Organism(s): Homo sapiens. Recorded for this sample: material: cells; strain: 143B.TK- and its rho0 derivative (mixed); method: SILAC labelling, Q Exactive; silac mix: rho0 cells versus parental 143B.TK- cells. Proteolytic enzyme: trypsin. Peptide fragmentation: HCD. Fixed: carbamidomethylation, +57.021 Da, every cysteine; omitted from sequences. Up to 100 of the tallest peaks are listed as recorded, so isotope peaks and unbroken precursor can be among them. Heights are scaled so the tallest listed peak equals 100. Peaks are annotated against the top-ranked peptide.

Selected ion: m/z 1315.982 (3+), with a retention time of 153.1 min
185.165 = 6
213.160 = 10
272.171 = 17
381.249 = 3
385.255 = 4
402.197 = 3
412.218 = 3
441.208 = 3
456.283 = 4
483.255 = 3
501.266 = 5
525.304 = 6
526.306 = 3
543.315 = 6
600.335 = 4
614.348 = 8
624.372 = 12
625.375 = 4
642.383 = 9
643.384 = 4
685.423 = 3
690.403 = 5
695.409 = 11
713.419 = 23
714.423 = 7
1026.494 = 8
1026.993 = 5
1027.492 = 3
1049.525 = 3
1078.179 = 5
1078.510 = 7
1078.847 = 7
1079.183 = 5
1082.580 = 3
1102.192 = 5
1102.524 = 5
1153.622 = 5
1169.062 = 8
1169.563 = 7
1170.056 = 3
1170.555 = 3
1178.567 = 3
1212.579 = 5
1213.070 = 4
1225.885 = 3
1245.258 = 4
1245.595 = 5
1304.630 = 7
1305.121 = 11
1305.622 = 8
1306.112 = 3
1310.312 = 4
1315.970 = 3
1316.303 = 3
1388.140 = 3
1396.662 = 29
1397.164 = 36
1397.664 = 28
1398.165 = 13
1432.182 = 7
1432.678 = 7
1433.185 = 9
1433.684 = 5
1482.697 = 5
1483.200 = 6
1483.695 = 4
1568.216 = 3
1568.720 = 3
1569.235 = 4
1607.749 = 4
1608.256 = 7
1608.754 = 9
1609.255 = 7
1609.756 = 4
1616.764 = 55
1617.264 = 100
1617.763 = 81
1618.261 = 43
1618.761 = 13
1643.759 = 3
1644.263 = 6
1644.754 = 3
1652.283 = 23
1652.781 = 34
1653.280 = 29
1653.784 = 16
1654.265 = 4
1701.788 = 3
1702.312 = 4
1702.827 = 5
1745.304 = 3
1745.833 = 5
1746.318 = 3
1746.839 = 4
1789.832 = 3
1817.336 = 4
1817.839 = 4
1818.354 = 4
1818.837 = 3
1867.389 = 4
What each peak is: 272.17: y(2) +PR, 385.26: y(3) +I, 690.40: y(6) +PHA, 1049.53: y(9) +MNN, 1178.57: y(10) +E, 1026.49: y(19)^2, 1169.06: y(22)^2 +PTS, 1212.58: y(23)^2 +S, 1304.63: y(25)^2 +PS, 1396.66: y(27)^2 +PS, 1432.18: y(28)^2 +A, 1482.70: y(29)^2 +T, 1568.22: y(31)^2 +GN, 1616.76: y(32)^2 +P, 1652.28: y(33)^2 +A, 1817.34: y(37)^2, 213.16: b(2) +IV, 456.28: b(5) +VGS, 543.32: b(6) +S, 642.38: b(7) +V, 713.42: b(8) +A, 1082.58: b(12), 1153.62: b(13) +A, 1745.30: b(36)^2, 1388.14: y(27)-NH3^2, 1607.75: y(32)-H2O^2, 1643.76: y(33)-NH3^2, 525.30: b(6)-H2O, 624.37: b(7)-H2O, 695.41: b(8)-H2O, 185.17: a(2), 685.42: a(8), 441.21: internal PGNTA, 526.31: b(6)-H2O+i, 625.38: b(7)-H2O+i, 643.38: b(7)+i, 714.42: b(8)+i, 1026.99: y(19)^2+i, 1027.49: y(19)^2+2i, 1169.56: y(22)^2+i, 1170.06: y(22)^2+2i, 1170.56: y(22)^2+3i, 1305.12: y(25)^2+i, 1305.62: y(25)^2+2i, 1397.16: y(27)^2+i, 1397.66: y(27)^2+2i, 1398.17: y(27)^2+3i, 1432.68: y(28)^2+i, 1433.19: y(28)^2+2i, 1433.68: y(28)^2+3i, 1483.20: y(29)^2+i, 1483.70: y(29)^2+2i, 1568.72: y(31)^2+i, 1608.26: y(32)-H2O^2+i, 1608.75: y(32)-H2O^2+2i, 1609.26: y(32)-H2O^2+3i, 1617.26: y(32)^2+i, 1617.76: y(32)^2+2i, 1618.26: y(32)^2+3i, 1644.26: y(33)-NH3^2+i, 1644.75: y(33)-NH3^2+2i, 1652.78: y(33)^2+i, 1653.28: y(33)^2+2i, 1653.78: y(33)^2+3i, 1817.84: y(37)^2+i, 1818.35: y(37)^2+2i
Sequence: IVVGSSVAPGNTAPSPSSPTSPTSDATTSLEMNNPHAIPR isolated at M+1 (highly likely)
Monoisotopic mass: 3943.9222 Da
Bonds covered: 20 of 39
From protein: Protein numb homolog (NUMB, P49757)
Residues: 224-263
Species: Homo sapiens
Observed mass: 3944.924 Da (M+1 peak)